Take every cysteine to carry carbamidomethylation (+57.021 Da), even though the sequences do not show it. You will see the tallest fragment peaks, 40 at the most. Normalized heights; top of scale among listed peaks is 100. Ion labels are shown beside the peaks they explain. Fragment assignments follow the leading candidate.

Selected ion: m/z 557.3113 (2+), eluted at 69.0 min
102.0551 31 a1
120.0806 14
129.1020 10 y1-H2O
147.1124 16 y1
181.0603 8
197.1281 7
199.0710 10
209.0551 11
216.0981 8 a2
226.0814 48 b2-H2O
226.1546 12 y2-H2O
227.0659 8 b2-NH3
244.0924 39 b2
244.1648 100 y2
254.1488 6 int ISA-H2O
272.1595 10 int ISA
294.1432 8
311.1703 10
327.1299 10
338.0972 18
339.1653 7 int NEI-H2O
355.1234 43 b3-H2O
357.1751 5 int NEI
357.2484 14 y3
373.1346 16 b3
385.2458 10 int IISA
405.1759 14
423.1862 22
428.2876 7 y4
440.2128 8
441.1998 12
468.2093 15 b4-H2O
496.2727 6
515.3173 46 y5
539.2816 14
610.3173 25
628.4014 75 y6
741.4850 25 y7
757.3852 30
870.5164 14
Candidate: ENEIISALPK
Conf.: firm, 99%
Could also be: none close
PTMs: none

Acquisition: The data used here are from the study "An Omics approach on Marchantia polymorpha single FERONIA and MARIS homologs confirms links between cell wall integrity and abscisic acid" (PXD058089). Sample origin: Marchantia polymorpha. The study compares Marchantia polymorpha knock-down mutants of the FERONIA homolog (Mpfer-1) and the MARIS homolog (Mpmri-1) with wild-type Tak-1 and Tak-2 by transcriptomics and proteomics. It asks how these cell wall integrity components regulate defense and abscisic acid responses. Conditions of this sample: run type: fraction series; material: thallus with rhizoids; pooled conditions: Tak-1, Tak-2, Mpfer-1, Mpmri-1; extract: strong cation exchange fractionation; fraction: SCX fraction 5. Enzyme: trypsin. Instrument = Q Exactive Plus; fragmentation = HCD.